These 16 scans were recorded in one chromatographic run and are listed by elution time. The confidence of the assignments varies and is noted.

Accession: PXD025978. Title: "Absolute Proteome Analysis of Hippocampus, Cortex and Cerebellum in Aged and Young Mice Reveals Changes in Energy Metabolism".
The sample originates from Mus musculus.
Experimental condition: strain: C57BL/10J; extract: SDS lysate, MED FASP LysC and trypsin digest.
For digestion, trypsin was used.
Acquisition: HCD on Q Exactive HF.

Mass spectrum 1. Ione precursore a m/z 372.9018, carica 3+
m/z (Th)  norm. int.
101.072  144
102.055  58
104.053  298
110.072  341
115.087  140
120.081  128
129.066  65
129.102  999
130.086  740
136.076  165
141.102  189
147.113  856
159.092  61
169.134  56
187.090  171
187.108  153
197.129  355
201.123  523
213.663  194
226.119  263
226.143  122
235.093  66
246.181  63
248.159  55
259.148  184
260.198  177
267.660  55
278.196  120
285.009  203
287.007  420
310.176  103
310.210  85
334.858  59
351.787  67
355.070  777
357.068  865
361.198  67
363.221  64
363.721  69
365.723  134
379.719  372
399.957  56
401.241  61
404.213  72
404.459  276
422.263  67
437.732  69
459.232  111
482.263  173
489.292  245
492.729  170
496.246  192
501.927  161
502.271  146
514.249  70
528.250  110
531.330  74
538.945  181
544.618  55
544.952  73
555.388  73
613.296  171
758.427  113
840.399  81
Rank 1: HKPQAPVIVK
Probability: 99%
Could also be: none in contention
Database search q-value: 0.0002; Protein's organism: Mus musculus
Marked peaks:
101.07 → Imm-Q
110.07 → Imm-H
129.10 → y1-H2O
130.09 → y1-NH3
147.11 → y1
246.18 → y2
278.20 → y5^2
310.21 → int(PVI)
363.22 → b3
379.72 → b7^2
555.39 → y5
758.43 → b7

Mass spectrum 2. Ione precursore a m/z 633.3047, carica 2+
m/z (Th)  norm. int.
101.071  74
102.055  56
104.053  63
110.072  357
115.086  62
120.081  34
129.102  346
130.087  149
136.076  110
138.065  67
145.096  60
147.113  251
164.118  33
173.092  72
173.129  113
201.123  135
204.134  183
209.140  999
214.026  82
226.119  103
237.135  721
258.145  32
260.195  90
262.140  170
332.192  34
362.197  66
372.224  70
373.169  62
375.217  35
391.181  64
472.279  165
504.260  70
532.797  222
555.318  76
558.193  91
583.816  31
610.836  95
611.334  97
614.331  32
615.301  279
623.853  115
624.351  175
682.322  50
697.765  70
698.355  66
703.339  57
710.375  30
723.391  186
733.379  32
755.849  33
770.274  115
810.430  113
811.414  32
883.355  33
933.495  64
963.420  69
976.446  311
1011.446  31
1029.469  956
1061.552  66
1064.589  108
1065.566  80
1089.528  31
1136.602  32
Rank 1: HVPNDCQPDLK
Probability: 99%
Could also be: none in contention
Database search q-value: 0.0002; Protein's organism: Mus musculus
Marked peaks:
101.07 → Imm-Q
110.07 → Imm-H
129.10 → y1-H2O
130.09 → y1-NH3
147.11 → y1
209.14 → a2
226.12 → int(QP)
237.14 → b2
260.20 → y2
375.22 → y3
472.28 → y4
703.34 → y6
1011.45 → y9-H2O
1029.47 → y9

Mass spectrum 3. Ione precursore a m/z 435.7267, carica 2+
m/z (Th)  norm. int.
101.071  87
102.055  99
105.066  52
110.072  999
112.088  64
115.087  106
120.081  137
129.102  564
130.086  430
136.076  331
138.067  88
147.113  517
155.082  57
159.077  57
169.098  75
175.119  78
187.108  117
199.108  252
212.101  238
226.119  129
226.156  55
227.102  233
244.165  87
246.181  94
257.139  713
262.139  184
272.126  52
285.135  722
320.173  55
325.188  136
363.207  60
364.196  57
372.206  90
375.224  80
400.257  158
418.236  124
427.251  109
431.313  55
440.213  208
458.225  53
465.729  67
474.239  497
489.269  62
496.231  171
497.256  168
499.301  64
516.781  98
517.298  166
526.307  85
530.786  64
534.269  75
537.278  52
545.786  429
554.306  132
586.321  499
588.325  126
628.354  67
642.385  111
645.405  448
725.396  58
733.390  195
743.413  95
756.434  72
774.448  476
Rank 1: HFPNIDK
Probability: 99%
Could also be: none in contention
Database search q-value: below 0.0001; Protein's organism: Mus musculus
Marked peaks:
110.07 → Imm-H
120.08 → Imm-F
129.10 → y1-H2O
130.09 → y1-NH3
147.11 → y1
257.14 → a2
262.14 → y2
285.14 → b2
325.19 → int(PNI)
375.22 → y3
440.21 → int(PNID)
489.27 → y4
496.23 → b4
586.32 → y5
733.39 → y6

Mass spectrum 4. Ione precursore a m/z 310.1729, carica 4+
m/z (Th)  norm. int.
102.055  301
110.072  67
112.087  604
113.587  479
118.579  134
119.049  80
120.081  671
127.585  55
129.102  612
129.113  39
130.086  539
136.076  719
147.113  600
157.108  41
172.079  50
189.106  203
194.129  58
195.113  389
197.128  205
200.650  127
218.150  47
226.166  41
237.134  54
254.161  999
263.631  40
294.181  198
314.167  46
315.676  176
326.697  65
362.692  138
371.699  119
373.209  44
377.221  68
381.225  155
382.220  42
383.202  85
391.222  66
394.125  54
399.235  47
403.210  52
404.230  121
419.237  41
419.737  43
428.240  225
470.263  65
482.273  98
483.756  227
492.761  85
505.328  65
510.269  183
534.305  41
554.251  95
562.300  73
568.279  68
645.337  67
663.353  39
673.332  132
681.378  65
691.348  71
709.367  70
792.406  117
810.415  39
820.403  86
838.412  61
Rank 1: RPELREYFK
Probability: 99%
Could also be: none in contention
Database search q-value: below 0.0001; Protein's organism: Mus musculus
Marked peaks:
102.06 → Imm-E
112.09 → Imm-R-NH3
118.58 → b2-H2O^2
120.08 → Imm-F
127.59 → b2^2
129.10 → y1-H2O
129.11 → a1
130.09 → y1-NH3
136.08 → Imm-Y
147.11 → y1
226.17 → a2
237.13 → b2-NH3
254.16 → b2
294.18 → y2
326.70 → b5^2
362.69 → y5-H2O^2
371.70 → y5^2
381.23 → int(ELR-H2O)
383.20 → b3
391.22 → b6^2
399.24 → int(ELR)
419.24 → y6-H2O^2
419.74 → y6-H2O^2 M+1
428.24 → y6^2
483.76 → y7-H2O^2
492.76 → y7^2
562.30 → int(LREY)
568.28 → y4-H2O

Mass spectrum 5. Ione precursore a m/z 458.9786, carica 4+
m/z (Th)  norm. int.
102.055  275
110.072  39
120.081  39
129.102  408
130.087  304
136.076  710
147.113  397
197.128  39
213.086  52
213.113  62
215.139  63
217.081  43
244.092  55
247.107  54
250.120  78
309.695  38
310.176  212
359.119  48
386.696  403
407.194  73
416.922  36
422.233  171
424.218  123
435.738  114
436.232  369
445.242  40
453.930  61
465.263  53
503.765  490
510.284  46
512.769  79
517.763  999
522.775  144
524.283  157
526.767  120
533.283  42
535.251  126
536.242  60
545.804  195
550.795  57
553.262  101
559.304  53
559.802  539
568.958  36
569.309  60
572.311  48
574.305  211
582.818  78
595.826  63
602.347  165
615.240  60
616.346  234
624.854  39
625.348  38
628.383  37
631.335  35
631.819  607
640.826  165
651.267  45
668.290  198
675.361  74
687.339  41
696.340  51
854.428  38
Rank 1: EYNRARVYLDENYK
Probability: 99%
Could also be: none in contention
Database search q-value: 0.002; Protein's organism: Mus musculus
Marked peaks:
102.06 → a1
129.10 → y1-H2O
130.09 → y1-NH3
136.08 → Imm-Y
147.11 → y1
244.09 → int(EN)
310.18 → y2
359.12 → int(DEN)
386.70 → b6-H2O^2
407.19 → y3-NH3
424.22 → y3
436.23 → b7-H2O^2
517.76 → b8-H2O^2
526.77 → b8^2
535.25 → y4-H2O
553.26 → y4
574.31 → b9-H2O^2
631.82 → b10-H2O^2
640.83 → b10^2
651.27 → y5-NH3
668.29 → y5
696.34 → b11-H2O^2

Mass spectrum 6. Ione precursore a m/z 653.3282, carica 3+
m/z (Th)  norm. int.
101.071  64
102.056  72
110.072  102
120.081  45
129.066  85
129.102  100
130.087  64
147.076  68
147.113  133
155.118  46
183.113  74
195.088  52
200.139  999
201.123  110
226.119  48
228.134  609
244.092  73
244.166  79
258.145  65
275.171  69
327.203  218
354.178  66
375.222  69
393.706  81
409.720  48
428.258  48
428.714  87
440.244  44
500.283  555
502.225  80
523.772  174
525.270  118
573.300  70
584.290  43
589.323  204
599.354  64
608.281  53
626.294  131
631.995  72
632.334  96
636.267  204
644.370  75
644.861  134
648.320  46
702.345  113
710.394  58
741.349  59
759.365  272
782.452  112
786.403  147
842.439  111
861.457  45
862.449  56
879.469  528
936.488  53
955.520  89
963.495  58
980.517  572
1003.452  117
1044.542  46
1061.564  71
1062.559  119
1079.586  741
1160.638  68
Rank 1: LRSSEEGPM(ox)LDQVPQQK
Probability: 99%
Could also be: none in contention
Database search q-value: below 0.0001
Marked peaks:
101.07 → Imm-Q
102.06 → Imm-E
129.10 → y1-H2O
130.09 → y1-NH3
147.11 → y1
258.15 → y2-NH3
275.17 → y2
354.18 → int(PQQ)
428.71 → b8^2
500.28 → y4
502.23 → b9^2
573.30 → b5
599.35 → y5
632.00 → precursor-CH4SO^3
632.33 → precursor-CH4SO^3 M+1
702.35 → b6
741.35 → b7-H2O
759.37 → b7
842.44 → y7
955.52 → y8
1003.45 → b9

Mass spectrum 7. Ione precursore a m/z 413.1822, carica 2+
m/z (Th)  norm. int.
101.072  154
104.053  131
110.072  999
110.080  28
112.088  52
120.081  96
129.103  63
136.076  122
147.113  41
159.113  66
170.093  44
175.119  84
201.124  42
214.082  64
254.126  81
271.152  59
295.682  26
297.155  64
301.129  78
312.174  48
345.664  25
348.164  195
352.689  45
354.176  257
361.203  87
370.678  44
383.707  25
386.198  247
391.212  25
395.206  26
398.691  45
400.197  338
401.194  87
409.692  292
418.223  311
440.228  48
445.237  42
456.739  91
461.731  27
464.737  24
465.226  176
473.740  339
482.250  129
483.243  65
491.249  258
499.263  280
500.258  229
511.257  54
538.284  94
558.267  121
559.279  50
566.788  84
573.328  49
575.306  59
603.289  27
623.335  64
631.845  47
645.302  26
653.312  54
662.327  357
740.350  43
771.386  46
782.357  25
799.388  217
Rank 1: DGDFCIR
Probability: 70%
Could also be: DGDFCLR 20%
Marked peaks for the leading candidate:
112.09 → Imm-R-NH3
120.08 → Imm-F
175.12 → y1
391.21 → y3
538.28 → y4
653.31 → y5

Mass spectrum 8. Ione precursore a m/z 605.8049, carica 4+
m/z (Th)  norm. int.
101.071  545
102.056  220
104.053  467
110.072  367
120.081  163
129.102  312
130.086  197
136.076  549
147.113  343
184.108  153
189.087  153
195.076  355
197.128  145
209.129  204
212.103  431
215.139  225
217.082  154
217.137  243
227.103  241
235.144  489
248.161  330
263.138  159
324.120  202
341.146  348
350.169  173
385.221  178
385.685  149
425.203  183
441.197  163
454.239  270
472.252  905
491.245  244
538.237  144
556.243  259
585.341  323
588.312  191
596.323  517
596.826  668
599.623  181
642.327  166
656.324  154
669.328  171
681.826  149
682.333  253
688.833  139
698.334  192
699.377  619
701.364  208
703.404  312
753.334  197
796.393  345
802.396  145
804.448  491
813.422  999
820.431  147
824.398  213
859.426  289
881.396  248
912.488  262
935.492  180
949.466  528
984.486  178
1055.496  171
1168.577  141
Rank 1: NPEITTNRFYGSQVNNISHTK
Probability: 99%
Could also be: none in contention
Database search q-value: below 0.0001; Protein's organism: Mus musculus
Marked peaks:
101.07 → Imm-Q
102.06 → Imm-E
110.07 → Imm-H
120.08 → Imm-F
129.10 → y1-H2O
130.09 → y1-NH3
136.08 → Imm-Y
147.11 → y1
184.11 → a2
195.08 → b2-NH3
197.13 → int(IT-H2O)
212.10 → b2
215.14 → int(IT)
227.10 → int(PE)
248.16 → y2
324.12 → b3-NH3
341.15 → b3
385.22 → y3
454.24 → y4-H2O
472.25 → y4
585.34 → y5
656.32 → b6
681.83 → b12-H2O^2
699.38 → y6
753.33 → b7-NH3
796.39 → y7-NH3
813.42 → y7
912.49 → y8

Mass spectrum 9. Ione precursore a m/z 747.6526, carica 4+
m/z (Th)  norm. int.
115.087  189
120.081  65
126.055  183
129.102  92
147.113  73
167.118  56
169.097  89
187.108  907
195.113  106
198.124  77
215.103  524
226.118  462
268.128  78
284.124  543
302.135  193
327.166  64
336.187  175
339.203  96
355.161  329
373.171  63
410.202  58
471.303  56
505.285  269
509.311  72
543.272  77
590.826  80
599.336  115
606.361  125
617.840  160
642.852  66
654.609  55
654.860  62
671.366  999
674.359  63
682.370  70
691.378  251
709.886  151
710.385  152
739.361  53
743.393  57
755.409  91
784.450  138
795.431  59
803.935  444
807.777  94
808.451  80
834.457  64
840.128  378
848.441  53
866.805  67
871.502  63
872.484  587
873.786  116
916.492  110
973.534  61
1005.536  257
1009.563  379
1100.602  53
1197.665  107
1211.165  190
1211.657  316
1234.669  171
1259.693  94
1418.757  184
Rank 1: DVSAPPPVSKPPAPTQPSPQPQIPCPARK
Probability: 90%
Could also be: none in contention
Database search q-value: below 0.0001; Protein's organism: Mus musculus
Marked peaks:
129.10 → y1-H2O
147.11 → y1
167.12 → int(PP-CO)
169.10 → int(AP)
187.11 → a2
195.11 → int(PP)
198.12 → int(QP-CO)
215.10 → b2
226.12 → int(QP)
284.12 → b3-H2O
302.14 → b3
327.17 → int(PTQ)
336.19 → y6^2
339.20 → int(PQI)
355.16 → b4-H2O
373.17 → b4
410.20 → int(QPSP)
471.30 → y4
505.29 → y9^2
509.31 → int(PPVSK)
606.36 → int(PPPVSK)
617.84 → y11^2
671.37 → y6
709.89 → y13^2
710.39 → y13^2 M+1
743.39 → precursor-NH3^4
784.45 → y7
807.78 → y23^3
840.13 → y24^3
872.48 → y25^3
1005.54 → y19^2
1009.56 → y9
1211.17 → y23^2
1211.66 → y23^2 M+1
1234.67 → y11
1259.69 → y24^2
1418.76 → y13

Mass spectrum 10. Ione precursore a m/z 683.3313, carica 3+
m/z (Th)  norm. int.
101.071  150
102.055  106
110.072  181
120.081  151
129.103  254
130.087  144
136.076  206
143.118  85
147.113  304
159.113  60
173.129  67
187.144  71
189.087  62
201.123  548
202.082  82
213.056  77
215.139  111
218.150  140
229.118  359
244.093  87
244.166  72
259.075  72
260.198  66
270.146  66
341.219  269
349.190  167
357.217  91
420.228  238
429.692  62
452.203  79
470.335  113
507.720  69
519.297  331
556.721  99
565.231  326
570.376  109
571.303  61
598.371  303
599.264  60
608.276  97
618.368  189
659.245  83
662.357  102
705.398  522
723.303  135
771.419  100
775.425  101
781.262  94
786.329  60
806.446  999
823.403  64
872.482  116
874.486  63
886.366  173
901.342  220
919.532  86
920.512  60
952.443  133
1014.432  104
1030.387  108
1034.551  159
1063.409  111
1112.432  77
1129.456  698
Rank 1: VENQHDYQDITSVVAMAK
Probability: 99%
Could also be: none in contention
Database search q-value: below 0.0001; Protein's organism: Mus musculus
Marked peaks:
101.07 → Imm-Q
102.06 → Imm-E
110.07 → Imm-H
129.10 → y1-H2O
130.09 → y1-NH3
136.08 → Imm-Y
147.11 → y1
187.14 → int(IT-CO)
189.09 → int(TS)
201.12 → a2
215.14 → int(IT)
218.15 → y2
229.12 → b2
244.09 → int(EN)
349.19 → y3
420.23 → y4
507.72 → b8^2
519.30 → y5
556.72 → b9-NH3^2
565.23 → b9^2
608.28 → b5
618.37 → y6
705.40 → y7
723.30 → b6
806.45 → y8
886.37 → b7
919.53 → y9
1014.43 → b8
1034.55 → y10
1112.43 → b9-NH3
1129.46 → b9

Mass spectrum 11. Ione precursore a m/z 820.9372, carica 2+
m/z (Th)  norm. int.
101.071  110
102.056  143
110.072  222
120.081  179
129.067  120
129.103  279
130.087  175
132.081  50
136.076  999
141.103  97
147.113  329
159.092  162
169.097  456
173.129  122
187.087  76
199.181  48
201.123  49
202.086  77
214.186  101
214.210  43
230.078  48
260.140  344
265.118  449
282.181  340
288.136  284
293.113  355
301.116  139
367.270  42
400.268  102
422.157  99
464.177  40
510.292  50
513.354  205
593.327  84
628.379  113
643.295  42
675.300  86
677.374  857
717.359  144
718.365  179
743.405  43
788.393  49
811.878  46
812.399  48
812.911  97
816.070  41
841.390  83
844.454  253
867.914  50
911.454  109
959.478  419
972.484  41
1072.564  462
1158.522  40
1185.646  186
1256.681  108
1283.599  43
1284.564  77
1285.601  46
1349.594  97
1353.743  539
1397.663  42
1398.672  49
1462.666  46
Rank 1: TWPAIIDTDDLPRK
Probability: 99%
Could also be: none in contention
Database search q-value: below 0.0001; Protein's organism: Mus musculus
Marked peaks:
129.10 → y1-H2O
130.09 → y1-NH3
141.10 → int(PA-CO)
147.11 → y1
159.09 → Imm-W
169.10 → int(PA)
260.14 → a2
282.18 → int(PAI)
288.14 → b2
400.27 → y3
510.29 → int(PAIID)
513.35 → y4
593.33 → y10^2
628.38 → y5
677.37 → y12^2
743.41 → y6
844.45 → y7
959.48 → y8
1072.56 → y9
1185.65 → y10
1256.68 → y11
1353.74 → y12

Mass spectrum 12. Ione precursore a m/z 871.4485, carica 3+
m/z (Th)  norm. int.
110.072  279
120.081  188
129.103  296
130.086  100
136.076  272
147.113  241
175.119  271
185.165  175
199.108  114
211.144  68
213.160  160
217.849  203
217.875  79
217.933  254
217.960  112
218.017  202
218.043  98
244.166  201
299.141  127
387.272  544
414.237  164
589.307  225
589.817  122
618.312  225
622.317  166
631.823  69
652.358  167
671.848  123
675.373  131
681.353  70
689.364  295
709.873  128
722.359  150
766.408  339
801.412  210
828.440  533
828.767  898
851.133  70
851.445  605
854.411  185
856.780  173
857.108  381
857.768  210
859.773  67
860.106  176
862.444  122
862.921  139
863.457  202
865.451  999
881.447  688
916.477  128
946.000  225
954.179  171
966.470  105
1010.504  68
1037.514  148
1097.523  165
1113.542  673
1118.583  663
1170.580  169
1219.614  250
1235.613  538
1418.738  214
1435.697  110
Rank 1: EGLHREGRIETVPTADAFMDLVR
Probability: 90%
Could also be: none in contention
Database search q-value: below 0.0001; Protein's organism: Mus musculus
Marked peaks:
110.07 → Imm-H
120.08 → Imm-F
175.12 → y1
185.17 → int(LV-CO)
199.11 → int(PT)
213.16 → int(LV)
387.27 → y3
589.31 → b10^2
618.31 → y11^2
689.36 → b12^2
722.36 → b6
851.45 → y7
865.45 → precursor-H2O^3
881.45 → b16^2
946.00 → y17^2
966.47 → y8
1010.50 → y18^2
1037.51 → y9
1113.54 → b20^2
1219.61 → b22^2
1235.61 → y11

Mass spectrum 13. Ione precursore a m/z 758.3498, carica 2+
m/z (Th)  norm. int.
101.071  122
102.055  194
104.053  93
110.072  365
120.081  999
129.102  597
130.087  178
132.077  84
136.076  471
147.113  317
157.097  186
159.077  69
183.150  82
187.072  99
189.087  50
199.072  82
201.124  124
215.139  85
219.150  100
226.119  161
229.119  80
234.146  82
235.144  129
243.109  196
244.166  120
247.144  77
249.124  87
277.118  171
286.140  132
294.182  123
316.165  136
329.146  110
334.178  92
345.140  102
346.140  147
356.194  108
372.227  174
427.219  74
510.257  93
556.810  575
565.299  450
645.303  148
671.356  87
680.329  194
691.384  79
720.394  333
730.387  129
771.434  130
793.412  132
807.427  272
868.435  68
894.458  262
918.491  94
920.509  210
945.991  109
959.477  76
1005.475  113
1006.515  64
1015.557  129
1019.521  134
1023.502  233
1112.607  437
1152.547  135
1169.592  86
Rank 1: ESFEETLDPFSSK
Probability: 99%
Could also be: none in contention
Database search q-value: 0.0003; Protein's organism: Mus musculus
Marked peaks:
102.06 → a1
120.08 → Imm-F
129.10 → y1-H2O
130.09 → y1-NH3
147.11 → y1
189.09 → a2
199.07 → b2-H2O
234.15 → y2
346.14 → b3-H2O
427.22 → int(TLDP)
565.30 → y5
680.33 → y6
793.41 → y7
894.46 → y8
1023.50 → y9
1152.55 → y10

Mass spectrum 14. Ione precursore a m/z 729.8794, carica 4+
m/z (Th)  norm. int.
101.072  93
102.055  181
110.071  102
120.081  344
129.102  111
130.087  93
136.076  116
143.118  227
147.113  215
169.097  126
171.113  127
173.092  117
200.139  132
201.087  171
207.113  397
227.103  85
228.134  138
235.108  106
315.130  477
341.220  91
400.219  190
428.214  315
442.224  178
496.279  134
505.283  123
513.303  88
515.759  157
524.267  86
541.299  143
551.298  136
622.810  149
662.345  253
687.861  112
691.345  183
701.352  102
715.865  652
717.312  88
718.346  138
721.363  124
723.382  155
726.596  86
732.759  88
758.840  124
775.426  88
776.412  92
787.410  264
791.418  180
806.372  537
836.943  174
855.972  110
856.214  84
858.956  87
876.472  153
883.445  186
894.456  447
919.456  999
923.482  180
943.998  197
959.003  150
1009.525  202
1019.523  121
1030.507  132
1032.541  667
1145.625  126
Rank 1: AHRIFEEFVDVQAPREVNIDFQTR
Probability: 90%
Could also be: none in contention
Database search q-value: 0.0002; Protein's organism: Mus musculus
Marked peaks:
101.07 → Imm-Q
102.06 → Imm-E
110.07 → Imm-H
120.08 → Imm-F
442.22 → b7^2
515.76 → b8^2
551.30 → y4
622.81 → b10^2
687.86 → y11^2
723.38 → y12^2
787.41 → y13^2
836.94 → y14^2
883.45 → b7
894.46 → y15^2
944.00 → y16^2
1030.51 → b8
Likely interfering peptide: AENLLLDADMNIK (2+), giving y1 147.11, b2 201.09, b3 315.13, b4 428.21, y4 505.28, b5 541.30, y6 691.35, y7 806.37, y8 919.46, y9 1032.54, y10 1145.63

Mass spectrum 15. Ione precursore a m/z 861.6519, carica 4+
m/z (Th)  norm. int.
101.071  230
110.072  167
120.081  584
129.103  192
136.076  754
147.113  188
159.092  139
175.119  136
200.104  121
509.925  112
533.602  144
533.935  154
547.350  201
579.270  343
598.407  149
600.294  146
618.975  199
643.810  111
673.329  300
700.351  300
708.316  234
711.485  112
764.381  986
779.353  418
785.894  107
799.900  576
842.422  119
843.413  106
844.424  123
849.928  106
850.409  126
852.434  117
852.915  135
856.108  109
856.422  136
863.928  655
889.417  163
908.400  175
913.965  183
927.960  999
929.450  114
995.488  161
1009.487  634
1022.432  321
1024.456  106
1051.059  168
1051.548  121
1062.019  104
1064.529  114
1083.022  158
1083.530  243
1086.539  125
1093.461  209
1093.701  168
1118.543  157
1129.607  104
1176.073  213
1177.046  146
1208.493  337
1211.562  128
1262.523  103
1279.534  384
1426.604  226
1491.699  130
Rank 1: ASQRRQDLEDSLQAQQYFADANEAESWMR
Probability: 99%
Could also be: none in contention
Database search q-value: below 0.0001; Protein's organism: Mus musculus
Marked peaks:
101.07 → Imm-Q
120.08 → Imm-F
136.08 → Imm-Y
159.09 → Imm-W
175.12 → y1
200.10 → int(QA)
509.93 → b13^3
533.60 → b14^3
533.94 → b14^3 M+1
579.27 → y4
600.29 → b10^2
618.98 → b16^3
643.81 → b11^2
673.33 → b17^3
700.35 → b12^2
708.32 → y5
764.38 → b13^2
779.35 → y6
799.90 → b14^2
842.42 → b7
863.93 → b15^2
908.40 → y7
927.96 → b16^2
1009.49 → b17^2
1022.43 → y8
1083.02 → b18^2
1083.53 → b18^2 M+1
1093.46 → y9
1118.54 → b19^2
1176.07 → b20^2
1208.49 → y10
1211.56 → b21^2
1262.52 → y11-NH3
1279.53 → y11
1426.60 → y12

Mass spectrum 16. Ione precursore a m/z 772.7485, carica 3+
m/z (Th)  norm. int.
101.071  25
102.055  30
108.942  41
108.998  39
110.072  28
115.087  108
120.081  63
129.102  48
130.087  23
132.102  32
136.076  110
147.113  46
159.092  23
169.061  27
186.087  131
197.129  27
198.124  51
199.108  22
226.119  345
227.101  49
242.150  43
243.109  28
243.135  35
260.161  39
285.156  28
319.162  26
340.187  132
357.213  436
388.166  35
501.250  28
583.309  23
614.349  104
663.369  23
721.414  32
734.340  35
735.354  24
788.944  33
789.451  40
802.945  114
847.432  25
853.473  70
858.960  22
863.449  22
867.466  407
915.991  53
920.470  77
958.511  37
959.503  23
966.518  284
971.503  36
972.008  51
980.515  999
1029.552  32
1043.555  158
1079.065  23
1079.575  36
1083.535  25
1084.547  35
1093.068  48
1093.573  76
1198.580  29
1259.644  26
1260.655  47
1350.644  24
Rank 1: IPIRSFLREDTLYEPEPQI
Probability: 90%
Could also be: none in contention
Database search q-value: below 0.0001; Protein's organism: Mus musculus
Marked peaks:
101.07 → Imm-Q
102.06 → Imm-E
120.08 → Imm-F
132.10 → y1
136.08 → Imm-Y
198.12 → int(PQ-CO)
199.11 → int(EP-CO)
226.12 → int(PQ)
227.10 → int(EP)
242.15 → y2-H2O
243.14 → y2-NH3
260.16 → y2
340.19 → y3-NH3
357.21 → y3
583.31 → y5
614.35 → b10^2
721.41 → b12^2
802.95 → b13^2
858.96 → b14-NH3^2
867.47 → b14^2
915.99 → b15^2
971.50 → b16-H2O^2
972.01 → b16-NH3^2
980.52 → b16^2
1084.55 → b18-NH3^2
1093.07 → b18^2
1093.57 → b18^2 M+1